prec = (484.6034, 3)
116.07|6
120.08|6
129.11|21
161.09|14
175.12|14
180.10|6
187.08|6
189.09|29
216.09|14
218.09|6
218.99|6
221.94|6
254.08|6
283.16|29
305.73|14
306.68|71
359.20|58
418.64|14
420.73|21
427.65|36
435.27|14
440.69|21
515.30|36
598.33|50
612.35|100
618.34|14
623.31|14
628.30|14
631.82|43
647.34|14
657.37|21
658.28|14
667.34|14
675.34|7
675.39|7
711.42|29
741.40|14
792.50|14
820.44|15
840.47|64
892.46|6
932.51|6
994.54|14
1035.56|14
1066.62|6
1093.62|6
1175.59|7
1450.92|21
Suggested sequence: VGDRVAIEPGVPSR
Chance of being right: 99%
Mods: none | Chemical formula: C62H106N20O20 | Monoisotopic mass: 1450.7892 Da | Error: -0.6 ppm | Share of listed intensity explained: 48% | Bond coverage: 7 of 13 | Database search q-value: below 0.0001 | Measured neutral mass: 1450.788 Da
Peak assignments: 175.12 y1 | 359.20 y3 | 515.30 y5 | 612.35 y6 | 306.68 y6^2+ | 741.40 y7 | 598.33 b6 | 711.42 b7 | 840.47 b8 | 420.73 b8^2+ | 994.54 b10 | 1093.62 b11

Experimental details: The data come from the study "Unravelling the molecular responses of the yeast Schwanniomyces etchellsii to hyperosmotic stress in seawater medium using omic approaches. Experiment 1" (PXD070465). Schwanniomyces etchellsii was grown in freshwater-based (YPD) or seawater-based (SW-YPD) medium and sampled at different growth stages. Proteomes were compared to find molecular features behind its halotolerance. Sample conditions: organism: Schwanniomyces etchellsii; strain: CECT 11406; material: yeast cells. Peptides were produced with trypsin as the protease. MS instrument: TripleTOF 6600+.